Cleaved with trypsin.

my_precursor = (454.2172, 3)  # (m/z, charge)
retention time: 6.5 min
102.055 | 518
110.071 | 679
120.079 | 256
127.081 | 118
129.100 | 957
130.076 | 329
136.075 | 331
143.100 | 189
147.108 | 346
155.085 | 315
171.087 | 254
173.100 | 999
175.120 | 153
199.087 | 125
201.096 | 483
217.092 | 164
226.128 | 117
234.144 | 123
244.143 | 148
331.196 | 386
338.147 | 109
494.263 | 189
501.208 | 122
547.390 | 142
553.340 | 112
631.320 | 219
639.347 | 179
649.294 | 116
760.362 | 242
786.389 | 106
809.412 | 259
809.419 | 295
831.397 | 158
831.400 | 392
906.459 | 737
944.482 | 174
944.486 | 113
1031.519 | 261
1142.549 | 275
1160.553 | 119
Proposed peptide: AEESLAEHYPSK
Confidence in the match: 99%
Could also be: none in contention
Mods: none
Molecular formula: C59H89N15O22
Calculated mass: 1359.6307 Da
Precursor error: -0.7 ppm
Observed mass: 1359.630 Da
Residues whose order the peaks leave open: A1-E2, S11-K12
Annotated peaks:
102.055 | 518 Imm-E
110.071 | 679 Imm-H
120.079 | 256 ?
127.081 | 118 ?
129.100 | 957 ?
130.076 | 329 ?
136.075 | 331 Imm-Y
143.100 | 189 ?
147.108 | 346 ?
155.085 | 315 ?
171.087 | 254 ?
173.100 | 999 ?
175.120 | 153 ?
199.087 | 125 ?
201.096 | 483 ?
217.092 | 164 ?
226.128 | 117 ?
234.144 | 123 y2
244.143 | 148 ?
331.196 | 386 y3
338.147 | 109 int AEH
494.263 | 189 y4
501.208 | 122 int AEHY
547.390 | 142 ?
553.340 | 112 ?
631.320 | 219 y5
639.347 | 179 ?
649.294 | 116 ?
760.362 | 242 y6
786.389 | 106 ?
809.412 | 259 ?
809.419 | 295 ?
831.397 | 158 ?
831.400 | 392 y7
906.459 | 737 ?
944.482 | 174 y8
944.486 | 113 ?
1031.519 | 261 y9
1142.549 | 275 y10-H2O
1160.553 | 119 y10